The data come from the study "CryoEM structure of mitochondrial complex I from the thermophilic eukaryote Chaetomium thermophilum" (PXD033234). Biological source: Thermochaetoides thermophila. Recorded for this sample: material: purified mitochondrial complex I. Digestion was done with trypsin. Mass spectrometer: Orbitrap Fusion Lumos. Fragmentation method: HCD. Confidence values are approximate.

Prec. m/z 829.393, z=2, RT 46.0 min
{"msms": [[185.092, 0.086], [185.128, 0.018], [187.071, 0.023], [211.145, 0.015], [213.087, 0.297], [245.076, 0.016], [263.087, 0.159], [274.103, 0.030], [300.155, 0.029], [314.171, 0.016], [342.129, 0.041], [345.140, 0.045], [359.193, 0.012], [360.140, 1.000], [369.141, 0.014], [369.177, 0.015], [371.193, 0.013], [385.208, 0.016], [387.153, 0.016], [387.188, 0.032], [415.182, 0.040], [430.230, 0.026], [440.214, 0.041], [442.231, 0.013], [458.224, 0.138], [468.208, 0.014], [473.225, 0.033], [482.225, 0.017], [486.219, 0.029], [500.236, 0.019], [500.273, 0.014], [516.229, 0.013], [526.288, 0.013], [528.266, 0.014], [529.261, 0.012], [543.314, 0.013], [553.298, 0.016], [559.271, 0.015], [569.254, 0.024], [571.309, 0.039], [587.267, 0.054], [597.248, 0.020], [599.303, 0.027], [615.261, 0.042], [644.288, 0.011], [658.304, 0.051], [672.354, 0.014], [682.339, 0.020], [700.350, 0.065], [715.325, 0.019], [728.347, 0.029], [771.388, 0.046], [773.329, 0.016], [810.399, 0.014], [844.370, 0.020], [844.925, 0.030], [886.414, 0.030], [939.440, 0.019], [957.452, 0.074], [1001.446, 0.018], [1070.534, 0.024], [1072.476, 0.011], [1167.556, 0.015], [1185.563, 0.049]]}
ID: AISDAIEAGEIDIPDE (0.99)
Cleavages seen: 11 of 15; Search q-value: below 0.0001; Species: Chaetomium thermophilum; Neutral mass: 1656.771 Da; Stretches of unproven order: A1-I2, S3-D4, G9-E10, D15-E16
Peak labels: {"263.087": "y2", "360.140": "y3", "473.225": "y4", "185.128": "b2", "387.188": "b4", "458.224": "b5", "571.309": "b6", "700.350": "b7", "771.388": "b8", "957.452": "b10", "1070.534": "b11", "1185.563": "b12", "245.076": "y2-H2O", "342.129": "y3-H2O", "369.177": "b4-H2O", "440.214": "b5-H2O", "553.298": "b6-H2O", "682.339": "b7-H2O", "810.399": "b9-H2O", "939.440": "b10-H2O", "1167.556": "b12-H2O", "359.193": "a4", "430.230": "a5", "543.314": "a6", "672.354": "a7", "185.092": "internal PD-CO", "187.071": "internal DA", "211.145": "internal IP", "213.087": "internal PD", "274.103": "internal SDA", "300.155": "internal DAI", "314.171": "internal AIE", "371.193": "internal IEAG", "385.208": "internal AIEA", "387.153": "internal EAGE", "415.182": "internal GEID"}